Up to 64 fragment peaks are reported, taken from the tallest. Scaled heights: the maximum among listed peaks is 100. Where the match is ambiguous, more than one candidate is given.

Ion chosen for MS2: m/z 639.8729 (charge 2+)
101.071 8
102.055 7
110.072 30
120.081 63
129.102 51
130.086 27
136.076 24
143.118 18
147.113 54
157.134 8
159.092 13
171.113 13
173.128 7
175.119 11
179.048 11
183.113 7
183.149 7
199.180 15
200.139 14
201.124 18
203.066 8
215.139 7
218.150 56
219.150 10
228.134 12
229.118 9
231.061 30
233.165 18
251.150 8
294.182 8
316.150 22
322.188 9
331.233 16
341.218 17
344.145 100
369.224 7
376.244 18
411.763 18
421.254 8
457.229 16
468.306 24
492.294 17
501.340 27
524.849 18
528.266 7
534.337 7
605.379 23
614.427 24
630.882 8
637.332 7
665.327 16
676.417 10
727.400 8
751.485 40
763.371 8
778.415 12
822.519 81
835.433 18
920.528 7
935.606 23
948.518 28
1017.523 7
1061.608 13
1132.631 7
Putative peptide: DDLIAHLGIIAK [0.99]
Matched intensity: 71% | Protein match: Heat shock protein 75 kDa, mitochondrial (PSYICH_LOCUS14607, A0A9P0D3U9) | Organism: Psylliodes chrysocephalus
Peak assignments:
ion	m/z
y1	147.113
y2	218.150
y3	331.233
y5	501.340
y6	614.427
y7	751.485
y7++	376.244
y8	822.519
y8++	411.763
y9	935.606
y9++	468.306
y10++	524.849
b2	231.061
b3	344.145
b4	457.229
b5	528.266
b6	665.327
b7	778.415
b8	835.433
b9	948.518
b10	1061.608
b11	1132.631
y1-H2O	129.102
y1-NH3	130.086
y2-H2O	200.139
y2-NH3	201.124
a2	203.066
a3	316.150
a6	637.332
int(LG-CO)	143.118
int(LG)	171.113
int(DL)	229.118
int(HL)	251.150
int(IAH)	322.188
int(HLGI)	421.254
H immonium	110.072

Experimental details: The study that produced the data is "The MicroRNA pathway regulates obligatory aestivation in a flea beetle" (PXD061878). Sample species: Psylliodes chrysocephalus. Recorded for this sample: material: whole body, adult females (pool of 4). Digestion was done with trypsin. Note that the data were acquired on Q Exactive with HCD fragmentation.